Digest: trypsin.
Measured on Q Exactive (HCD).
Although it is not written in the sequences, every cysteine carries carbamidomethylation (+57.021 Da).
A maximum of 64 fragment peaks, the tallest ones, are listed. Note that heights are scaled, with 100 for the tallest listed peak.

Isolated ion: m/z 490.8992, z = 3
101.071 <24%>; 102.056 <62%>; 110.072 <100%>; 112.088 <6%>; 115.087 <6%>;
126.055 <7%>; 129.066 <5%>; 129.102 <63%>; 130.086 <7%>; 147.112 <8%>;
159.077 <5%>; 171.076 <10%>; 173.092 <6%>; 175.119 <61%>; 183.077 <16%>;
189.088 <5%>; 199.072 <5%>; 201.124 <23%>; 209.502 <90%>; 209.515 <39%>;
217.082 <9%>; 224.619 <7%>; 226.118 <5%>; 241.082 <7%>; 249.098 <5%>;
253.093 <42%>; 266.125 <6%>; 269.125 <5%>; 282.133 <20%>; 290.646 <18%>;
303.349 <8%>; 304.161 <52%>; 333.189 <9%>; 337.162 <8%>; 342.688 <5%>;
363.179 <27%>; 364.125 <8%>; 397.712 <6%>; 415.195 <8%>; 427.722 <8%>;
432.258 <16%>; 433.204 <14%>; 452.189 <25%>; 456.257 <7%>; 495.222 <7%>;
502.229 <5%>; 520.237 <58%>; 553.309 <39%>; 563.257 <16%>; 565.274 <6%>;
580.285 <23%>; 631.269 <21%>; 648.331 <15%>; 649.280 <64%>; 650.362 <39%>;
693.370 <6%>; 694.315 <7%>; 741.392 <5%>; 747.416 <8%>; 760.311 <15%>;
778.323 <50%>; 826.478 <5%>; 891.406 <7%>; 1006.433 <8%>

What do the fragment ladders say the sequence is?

Precursor m/z 490.8992, charge 3+, neutral mass 1469.676 Da.

In the y series, reading runs from the C-terminus and begins at water plus a proton (19.018):
y1 175.119: +156.101 = R
y2 304.161: +129.042 = E
y3 433.204: +129.043 = E
y4 520.237: +87.033 = S
y5 649.280: +129.043 = E
y6 778.323: +129.043 = E
y7 891.406: +113.083 = L/I
y8 1006.433: +115.027 = D
Subtract the last y ion from the whole peptide (MH+): 464.25 = an unread stretch

The b ladder begins at 1.007 (a proton) and is read from the N-terminus:
b? 580.285: +579.278 = an unread stretch
b? 693.370: +113.085 = L/I

What the steps support is [464.25 Da]DLEESEER; they leave the rest open. Each L may be isoleucine.

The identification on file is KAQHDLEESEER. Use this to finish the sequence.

464.25 = KAQH (calculated 464.250)
Calculated mass 1469.675 Da; observed 1469.676 Da.

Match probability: 99%
Annotation: 175.119 y1, 304.161 y2, 433.204 y3, 520.237 y4, 649.280 y5, 778.323 y6, 891.406 y7, 1006.433 y8, 580.285 b5, 290.646 b5(2+), 693.370 b6, 415.195 y3-H2O, 502.229 y4-H2O, 631.269 y5-H2O, 760.311 y6-H2O, 224.619 b4-NH3(2+), 563.257 b5-NH3, 282.133 b5-NH3(2+), 189.088 ES-CO internal, 199.072 ES-H2O internal, 217.082 ES internal, 253.093 HD internal, 337.162 AQH internal, 452.189 AQHD internal, 495.222 HDLE internal, 101.071 Q immonium, 102.056 E immonium, 110.072 H immonium, 112.088 R-NH3 immonium
Looks chimeric with: QHHQPPPPPPPSR [z=3] - 266.125 b2, 456.257 y4, 553.309 y5, 650.362 y6, 747.416 y7